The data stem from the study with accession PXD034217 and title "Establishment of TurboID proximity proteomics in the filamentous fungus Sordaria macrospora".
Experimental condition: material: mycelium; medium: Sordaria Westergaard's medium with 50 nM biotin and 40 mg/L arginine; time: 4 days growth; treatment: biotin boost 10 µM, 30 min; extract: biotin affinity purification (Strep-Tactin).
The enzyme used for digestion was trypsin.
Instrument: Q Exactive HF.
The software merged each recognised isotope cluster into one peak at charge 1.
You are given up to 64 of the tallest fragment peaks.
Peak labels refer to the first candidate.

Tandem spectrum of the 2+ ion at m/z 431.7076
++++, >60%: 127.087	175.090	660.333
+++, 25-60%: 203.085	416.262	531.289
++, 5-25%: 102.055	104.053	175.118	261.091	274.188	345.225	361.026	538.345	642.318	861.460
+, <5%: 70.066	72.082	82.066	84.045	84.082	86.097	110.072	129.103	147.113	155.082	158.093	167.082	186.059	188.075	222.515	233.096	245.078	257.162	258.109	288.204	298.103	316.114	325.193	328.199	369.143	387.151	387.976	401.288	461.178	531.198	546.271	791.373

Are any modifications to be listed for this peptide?
No, none.

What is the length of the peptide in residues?
It contains 8 residues.

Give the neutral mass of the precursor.
861.401 Da, found by subtracting 1.00728 from the m/z and multiplying the difference by 2.

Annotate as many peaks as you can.
immonium V = 72.08, immonium E-H2O = 84.05, immonium E = 102.06, immonium M = 104.05, y1-NH3 = 158.09, a2 = 175.09, y1 = 175.12, b2 = 203.09, int. ME-CO = 233.10, int. ED = 245.08, y2-NH3 = 257.16, int. DAA = 258.11, int. ME = 261.09, y2 = 274.19, int. EDA-H2O = 298.10, int. EDA = 316.11, y3-NH3 = 328.20, y3 = 345.23, int. EDAA = 387.15, y4 = 416.26, y5 = 531.29, y6-H2O = 642.32, y6 = 660.33, y7 = 791.37

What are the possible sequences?
AMEDAAVR, probability 0.99

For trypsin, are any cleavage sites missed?
No missed cleavages.

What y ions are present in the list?
y1, y2, y3, y4, y5, y6 and y7.

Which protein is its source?
Biotin carboxylase (SMACR_09567, A0A8S8ZG96), residues 336 to 343.

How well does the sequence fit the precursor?
With a calculated m/z of 431.7080, the error comes to -0.9 ppm.